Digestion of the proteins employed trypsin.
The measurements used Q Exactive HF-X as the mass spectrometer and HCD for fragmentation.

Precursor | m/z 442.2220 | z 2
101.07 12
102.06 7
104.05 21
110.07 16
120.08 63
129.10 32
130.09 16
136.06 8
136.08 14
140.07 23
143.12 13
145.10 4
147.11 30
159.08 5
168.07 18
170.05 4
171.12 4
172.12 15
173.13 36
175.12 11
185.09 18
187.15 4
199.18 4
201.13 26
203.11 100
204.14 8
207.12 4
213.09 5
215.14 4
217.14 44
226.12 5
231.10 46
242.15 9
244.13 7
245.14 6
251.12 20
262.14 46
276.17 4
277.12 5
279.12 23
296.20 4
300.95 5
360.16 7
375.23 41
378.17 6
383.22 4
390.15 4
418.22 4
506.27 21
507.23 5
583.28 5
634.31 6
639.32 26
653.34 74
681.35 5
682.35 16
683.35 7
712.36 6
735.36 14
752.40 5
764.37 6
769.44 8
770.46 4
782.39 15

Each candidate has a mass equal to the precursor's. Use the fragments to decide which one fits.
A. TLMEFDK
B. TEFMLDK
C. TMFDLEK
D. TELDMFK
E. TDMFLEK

Answer: B, TEFMLDK. Ion matches (b and y): 4 for A, 8 for B, 2 for C, 4 for D and 2 for E.

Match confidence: 99%
Peak annotations:
203.11 → a2
653.34 → y5
120.08 → Imm-F
262.14 → y2
231.10 → b2
375.23 → y3
129.10 → y1-H2O
147.11 → y1
279.12 → int FM
104.05 → Imm-M
506.27 → y4
251.12 → int FM-CO
130.09 → y1-NH3
782.39 → y6
102.06 → Imm-E
360.16 → b3-H2O
244.13 → y2-H2O
764.37 → y6-H2O
378.17 → b3
213.09 → b2-H2O
277.12 → int EF